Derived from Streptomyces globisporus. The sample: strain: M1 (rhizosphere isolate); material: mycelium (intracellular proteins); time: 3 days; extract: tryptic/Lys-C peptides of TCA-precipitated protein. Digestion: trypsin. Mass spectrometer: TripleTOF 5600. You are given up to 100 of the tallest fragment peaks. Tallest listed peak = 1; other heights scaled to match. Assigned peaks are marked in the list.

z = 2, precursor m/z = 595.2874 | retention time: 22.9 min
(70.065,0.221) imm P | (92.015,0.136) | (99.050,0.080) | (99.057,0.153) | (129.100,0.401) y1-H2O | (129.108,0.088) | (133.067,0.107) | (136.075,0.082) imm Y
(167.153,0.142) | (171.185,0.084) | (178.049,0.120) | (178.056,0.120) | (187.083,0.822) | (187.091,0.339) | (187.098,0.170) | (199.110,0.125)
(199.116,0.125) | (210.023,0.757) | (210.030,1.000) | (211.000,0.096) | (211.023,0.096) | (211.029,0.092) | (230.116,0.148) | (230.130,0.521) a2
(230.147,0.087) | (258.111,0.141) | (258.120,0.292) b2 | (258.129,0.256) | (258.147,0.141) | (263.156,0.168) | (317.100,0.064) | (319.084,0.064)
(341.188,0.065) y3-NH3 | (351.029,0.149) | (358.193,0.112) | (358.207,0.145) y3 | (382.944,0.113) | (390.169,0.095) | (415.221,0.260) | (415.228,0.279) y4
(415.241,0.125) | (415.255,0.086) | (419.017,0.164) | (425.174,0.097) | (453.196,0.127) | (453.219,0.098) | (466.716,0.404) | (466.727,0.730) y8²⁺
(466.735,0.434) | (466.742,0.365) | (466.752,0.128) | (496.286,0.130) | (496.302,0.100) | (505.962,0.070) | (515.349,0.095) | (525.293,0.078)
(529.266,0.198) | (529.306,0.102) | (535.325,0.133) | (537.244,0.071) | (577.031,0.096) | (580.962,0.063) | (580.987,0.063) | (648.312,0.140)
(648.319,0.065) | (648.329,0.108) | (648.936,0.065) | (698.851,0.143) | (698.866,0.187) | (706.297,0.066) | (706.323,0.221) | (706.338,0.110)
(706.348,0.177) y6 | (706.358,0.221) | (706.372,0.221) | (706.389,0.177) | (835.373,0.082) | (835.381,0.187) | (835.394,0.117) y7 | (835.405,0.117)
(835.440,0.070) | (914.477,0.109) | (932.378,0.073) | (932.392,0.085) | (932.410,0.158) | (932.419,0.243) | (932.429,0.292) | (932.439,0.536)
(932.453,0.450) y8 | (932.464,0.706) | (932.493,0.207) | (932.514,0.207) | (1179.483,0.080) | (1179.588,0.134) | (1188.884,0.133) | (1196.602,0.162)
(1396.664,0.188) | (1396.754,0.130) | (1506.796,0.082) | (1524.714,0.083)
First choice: AWPEYQGPNK
Confidence: 99%
Modifications: none | Precursor error: +3.3 ppm | Bonds covered: 5 of 9 | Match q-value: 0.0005 | Order not shown by the fragments: A1-W2, Y5-Q6, P8-K10